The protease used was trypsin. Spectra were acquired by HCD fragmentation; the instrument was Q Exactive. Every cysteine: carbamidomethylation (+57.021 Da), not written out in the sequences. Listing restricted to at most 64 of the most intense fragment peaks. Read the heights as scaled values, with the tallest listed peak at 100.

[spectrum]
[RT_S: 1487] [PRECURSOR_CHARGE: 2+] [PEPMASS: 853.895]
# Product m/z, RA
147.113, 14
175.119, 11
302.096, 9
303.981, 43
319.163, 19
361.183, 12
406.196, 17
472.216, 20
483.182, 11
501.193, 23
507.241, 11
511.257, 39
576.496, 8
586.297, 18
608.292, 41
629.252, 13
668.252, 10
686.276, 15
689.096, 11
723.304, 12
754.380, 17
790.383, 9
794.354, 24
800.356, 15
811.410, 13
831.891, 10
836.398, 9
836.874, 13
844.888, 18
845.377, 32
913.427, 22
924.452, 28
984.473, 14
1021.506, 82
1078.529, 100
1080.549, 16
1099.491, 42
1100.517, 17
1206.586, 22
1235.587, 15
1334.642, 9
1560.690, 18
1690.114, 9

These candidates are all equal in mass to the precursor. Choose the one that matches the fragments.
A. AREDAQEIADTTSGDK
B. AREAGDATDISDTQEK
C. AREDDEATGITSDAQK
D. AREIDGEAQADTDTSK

The answer is A, AREDAQEIADTTSGDK. Matches among the b and y ions: 14 for A, 2 for B, 4 for C and 2 for D.

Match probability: 99%
Assigned peaks: y1 (147.113); y3 (319.163); y4 (406.196); y5 (507.241); y6 (608.292); y7 (723.304); y8 (794.354); y12 (1235.587); b4 (472.216); b7 (800.356); b8 (913.427); b9 (984.473); b10 (1099.491); b15 (1560.690); prec-H2O++ (844.888); prec-NH3++ (845.377)